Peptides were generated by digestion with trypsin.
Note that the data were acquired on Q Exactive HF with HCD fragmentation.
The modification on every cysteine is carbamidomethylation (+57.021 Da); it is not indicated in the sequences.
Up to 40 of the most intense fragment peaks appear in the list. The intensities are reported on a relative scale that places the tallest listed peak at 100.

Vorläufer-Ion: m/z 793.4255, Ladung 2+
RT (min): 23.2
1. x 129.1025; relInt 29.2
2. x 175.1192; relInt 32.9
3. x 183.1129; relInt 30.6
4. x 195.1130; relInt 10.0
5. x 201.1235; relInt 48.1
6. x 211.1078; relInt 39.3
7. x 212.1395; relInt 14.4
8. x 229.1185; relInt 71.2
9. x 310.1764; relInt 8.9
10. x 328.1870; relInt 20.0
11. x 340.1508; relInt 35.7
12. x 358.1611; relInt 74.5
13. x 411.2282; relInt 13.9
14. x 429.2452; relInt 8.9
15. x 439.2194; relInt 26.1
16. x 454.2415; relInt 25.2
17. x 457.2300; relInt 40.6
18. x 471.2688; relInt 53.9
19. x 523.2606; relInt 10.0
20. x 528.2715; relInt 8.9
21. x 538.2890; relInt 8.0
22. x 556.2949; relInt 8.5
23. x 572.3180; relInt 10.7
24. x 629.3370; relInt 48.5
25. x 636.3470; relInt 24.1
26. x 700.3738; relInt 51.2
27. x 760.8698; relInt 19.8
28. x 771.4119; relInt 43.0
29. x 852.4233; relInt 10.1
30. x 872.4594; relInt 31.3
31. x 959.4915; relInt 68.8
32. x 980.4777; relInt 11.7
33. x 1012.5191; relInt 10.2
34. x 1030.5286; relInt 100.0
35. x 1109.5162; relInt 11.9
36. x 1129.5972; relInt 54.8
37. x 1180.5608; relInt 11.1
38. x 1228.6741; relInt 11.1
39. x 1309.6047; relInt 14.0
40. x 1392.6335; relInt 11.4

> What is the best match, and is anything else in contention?
EVEVVASTAAGTPAQR
Estimated confidence: high

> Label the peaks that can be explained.
y1 175.1192 | y4 471.2688 | y5 572.3180 | y6 629.3370 | y7 700.3738 | y8 771.4119 | y9 872.4594 | y10 959.4915 | y11 1030.5286 | y12 1129.5972 | y13 1228.6741 | b2 229.1185 | b3 358.1611 | b4 457.2300 | b5 556.2949 | y4-NH3 454.2415 | y11-H2O 1012.5191 | b2-H2O 211.1078 | b3-H2O 340.1508 | b4-H2O 439.2194 | b5-H2O 538.2890 | a2 201.1235 | internal VEV-H2O 310.1764 | internal VEV 328.1870
Another precursor seems to contribute: KM[Oxidation]EAEQTDLSFNR, 2+, precursor 792.87. Ions: y4 523.2606 | y5 636.3470 | y7 852.4233 | y8 980.4777 | y9 1109.5162 | y10 1180.5608 | y11 1309.6047